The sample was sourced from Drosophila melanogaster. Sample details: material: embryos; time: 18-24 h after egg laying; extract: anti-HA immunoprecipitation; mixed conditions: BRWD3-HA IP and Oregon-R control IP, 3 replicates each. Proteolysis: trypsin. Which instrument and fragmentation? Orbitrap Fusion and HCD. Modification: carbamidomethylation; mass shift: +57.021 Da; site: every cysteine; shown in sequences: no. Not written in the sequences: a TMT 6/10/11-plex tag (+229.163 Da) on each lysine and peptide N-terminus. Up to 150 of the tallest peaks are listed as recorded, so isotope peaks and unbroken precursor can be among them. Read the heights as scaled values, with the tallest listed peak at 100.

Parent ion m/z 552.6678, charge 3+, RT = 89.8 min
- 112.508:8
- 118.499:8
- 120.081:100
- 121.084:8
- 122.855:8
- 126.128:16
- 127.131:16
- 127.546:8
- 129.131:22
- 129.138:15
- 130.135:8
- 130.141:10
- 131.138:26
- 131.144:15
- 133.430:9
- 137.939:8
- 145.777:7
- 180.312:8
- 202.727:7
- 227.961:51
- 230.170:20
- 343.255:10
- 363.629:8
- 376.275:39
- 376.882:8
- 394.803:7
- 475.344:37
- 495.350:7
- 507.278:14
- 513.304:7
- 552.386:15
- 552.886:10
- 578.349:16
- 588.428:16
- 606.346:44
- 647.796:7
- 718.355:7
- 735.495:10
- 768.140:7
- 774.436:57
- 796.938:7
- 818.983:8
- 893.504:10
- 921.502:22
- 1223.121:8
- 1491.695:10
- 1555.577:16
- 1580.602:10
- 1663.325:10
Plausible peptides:
- YNVPAFFLVK - confident
PTMs: only the fixed ones
Error: -2.2 ppm
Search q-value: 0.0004
Protein match: Brahma associated protein 55kD (Bap55, Q7K012)
Position in protein: 149-158
Observed mass: 1654.982 Da
Labelled peaks: 120.081 = Imm-F; 121.084 = Imm-F 13C; 126.128 = reporter; 127.131 = reporter; 129.131 = reporter; 129.138 = reporter; 130.135 = reporter; 130.141 = reporter; 131.138 = reporter; 131.144 = reporter; 230.170 = cleaved tag; 376.275 = y(1)+; 475.344 = y(2)+; 507.278 = b(2)+; 578.349 = a(3)+; 588.428 = y(3)+; 606.346 = b(3)+; 735.495 = y(4)+; 774.436 = b(5)+; 893.504 = a(6)+; 921.502 = b(6)+